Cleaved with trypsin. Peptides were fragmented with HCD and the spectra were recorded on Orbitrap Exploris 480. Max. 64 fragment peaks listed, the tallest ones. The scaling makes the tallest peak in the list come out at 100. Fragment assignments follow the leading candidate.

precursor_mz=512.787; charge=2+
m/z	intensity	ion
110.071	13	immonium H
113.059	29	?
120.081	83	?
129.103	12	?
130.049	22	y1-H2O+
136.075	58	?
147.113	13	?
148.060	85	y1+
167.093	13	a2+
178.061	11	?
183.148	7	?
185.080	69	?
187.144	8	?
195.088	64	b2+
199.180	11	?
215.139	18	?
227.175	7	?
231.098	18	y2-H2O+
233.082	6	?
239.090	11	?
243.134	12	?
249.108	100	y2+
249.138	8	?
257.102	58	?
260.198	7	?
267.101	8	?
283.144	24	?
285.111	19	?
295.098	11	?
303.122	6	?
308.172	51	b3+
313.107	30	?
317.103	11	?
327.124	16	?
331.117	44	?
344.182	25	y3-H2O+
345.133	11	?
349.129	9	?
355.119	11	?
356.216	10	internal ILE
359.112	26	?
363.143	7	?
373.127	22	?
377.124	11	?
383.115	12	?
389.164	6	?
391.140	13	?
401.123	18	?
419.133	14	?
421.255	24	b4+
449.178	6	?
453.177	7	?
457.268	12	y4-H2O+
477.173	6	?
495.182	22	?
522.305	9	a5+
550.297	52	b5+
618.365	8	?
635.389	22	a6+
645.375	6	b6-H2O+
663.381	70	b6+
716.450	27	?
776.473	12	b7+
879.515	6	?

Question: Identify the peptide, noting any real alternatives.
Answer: GHILELLTE
Confidence in the match: firm, 99%

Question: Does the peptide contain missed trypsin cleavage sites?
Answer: Zero missed sites.

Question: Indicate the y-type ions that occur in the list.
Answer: y1 and y2.

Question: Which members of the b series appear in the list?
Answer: b2, b3, b4, b5, b6 and b7.

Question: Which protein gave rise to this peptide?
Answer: Caspase-14 (CASP14, P31944), residues 200 to 208.